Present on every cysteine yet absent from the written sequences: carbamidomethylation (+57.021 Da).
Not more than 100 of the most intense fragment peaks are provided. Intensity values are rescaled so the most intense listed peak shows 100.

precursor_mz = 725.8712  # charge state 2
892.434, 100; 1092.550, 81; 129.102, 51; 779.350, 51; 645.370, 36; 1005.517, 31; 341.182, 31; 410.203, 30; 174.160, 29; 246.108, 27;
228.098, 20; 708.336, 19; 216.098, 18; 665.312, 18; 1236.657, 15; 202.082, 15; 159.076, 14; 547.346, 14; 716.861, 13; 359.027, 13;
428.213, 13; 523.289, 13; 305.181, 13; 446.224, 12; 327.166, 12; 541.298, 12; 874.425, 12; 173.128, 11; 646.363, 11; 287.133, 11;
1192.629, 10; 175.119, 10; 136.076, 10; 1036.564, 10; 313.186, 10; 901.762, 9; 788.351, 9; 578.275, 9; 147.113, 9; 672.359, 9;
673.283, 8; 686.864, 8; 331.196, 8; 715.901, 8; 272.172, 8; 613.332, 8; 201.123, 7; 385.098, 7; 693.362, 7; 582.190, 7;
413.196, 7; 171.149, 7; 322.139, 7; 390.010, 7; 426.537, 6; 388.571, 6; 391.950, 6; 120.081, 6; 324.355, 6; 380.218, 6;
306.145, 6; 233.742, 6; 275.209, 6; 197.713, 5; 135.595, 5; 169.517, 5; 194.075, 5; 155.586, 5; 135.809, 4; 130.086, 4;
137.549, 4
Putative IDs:
#1 TGSISIINSSGEASK 99%
PTMs: none
Monoisotopic mass: 1449.7311 Da
Precursor error: -2.2 ppm
Protein match: Aspartate transaminase (AAT1, A0A1D8PHC9)
Protein positions: 295-309
Taxon: Candida albicans
Observed mass: 1449.728 Da
Stretches of unproven order: T1-G2, S10-E12, A13-S14
Ion assignments:
y1-H2O: 129.10
y1-NH3: 130.09
y1: 147.11
b2: 159.08
int SI-CO: 173.13
int SI: 201.12
int NS: 202.08
b3-H2O: 228.10
b3: 246.11
y3: 305.18
b4-H2O: 341.18
b5-H2O: 428.21
b5: 446.22
b6-H2O: 541.30
y6: 578.28
y7: 665.31
precursor-H2O++: 716.86
y8: 779.35
y9-H2O: 874.43
y9: 892.43
y10: 1005.52
y11: 1092.55

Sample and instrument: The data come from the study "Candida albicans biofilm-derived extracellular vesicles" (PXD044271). The sample analysed here came from Candida albicans. Sample details: strain: SC5314; material: biofilm-derived extracellular vesicles; medium: RPMI 1640 with HEPES; time: 48 h biofilm growth. Digested with trypsin. Measured on Q Exactive HF.